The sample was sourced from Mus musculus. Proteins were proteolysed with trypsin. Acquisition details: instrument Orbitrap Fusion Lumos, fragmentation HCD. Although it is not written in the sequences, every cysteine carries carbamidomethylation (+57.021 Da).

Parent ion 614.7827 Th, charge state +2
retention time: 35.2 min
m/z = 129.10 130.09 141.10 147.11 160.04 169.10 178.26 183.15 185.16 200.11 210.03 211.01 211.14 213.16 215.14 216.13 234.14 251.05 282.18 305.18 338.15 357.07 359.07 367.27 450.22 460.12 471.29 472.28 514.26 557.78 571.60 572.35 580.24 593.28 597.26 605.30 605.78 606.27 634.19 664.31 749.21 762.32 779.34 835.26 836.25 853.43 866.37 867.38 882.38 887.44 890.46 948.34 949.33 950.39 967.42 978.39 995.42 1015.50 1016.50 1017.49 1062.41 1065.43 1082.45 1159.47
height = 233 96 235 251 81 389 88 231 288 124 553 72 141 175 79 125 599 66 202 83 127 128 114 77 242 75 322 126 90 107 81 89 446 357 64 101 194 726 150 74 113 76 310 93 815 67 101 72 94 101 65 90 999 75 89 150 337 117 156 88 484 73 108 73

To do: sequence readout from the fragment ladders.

With m/z 614.7827 and charge 2+, the precursor has a neutral mass of 1227.551 Da.

Start at 19.018 (water plus a proton) and follow the y series from the C-terminus:
y1 147.11: +128.09 = K
y2 234.14: +87.03 = S
y4 450.22: +216.08 = possibly D + T, or E + S
y? 882.38: +432.16 = a gap that this step does not resolve
From the last y ion up to MH+: 346.18 = a gap that this step does not resolve

Start at 1.007 (a proton) and follow the b series from the N-terminus:
b? 200.11: +199.10 = possibly A + Q
b? 664.31: +464.20 = a gap that this step does not resolve
b? 779.34: +115.03 = D
b? 866.37: +87.03 = S
b? 995.42: +129.05 = E
b? 1082.45: +87.03 = S
From the last b ion to the whole peptide (MH+, less water): 128.10 = K

From b 200.11, y 882.38 and the neutral mass: 147.08 = F
From b 664.31, y 882.38 and the neutral mass: 317.12 = possibly M + W

Sequence with mass gaps: {199.10}F{317.12}DSESK.

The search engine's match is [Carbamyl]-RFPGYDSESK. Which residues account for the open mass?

Gap 199.10 -> [Carbamyl]-R (199.107)
Gap 317.12 -> PGY (317.138)
Peptide mass: 1227.552 Da (calculated).

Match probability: 0.85
Marked peaks: y1-H2O = 129.10; y1-NH3 = 130.09; y1 = 147.11; b1 = 200.11; y2-H2O = 216.13; y2 = 234.14; y4 = 450.22; precursor-H2O²⁺ = 605.78; precursor-NH3²⁺ = 606.27; b5 = 664.31; b6-NH3 = 762.32; b6 = 779.34; b7 = 866.37; y8 = 882.38; a8 = 967.42; b8-NH3 = 978.39; b8 = 995.42; b9-NH3 = 1065.43; b9 = 1082.45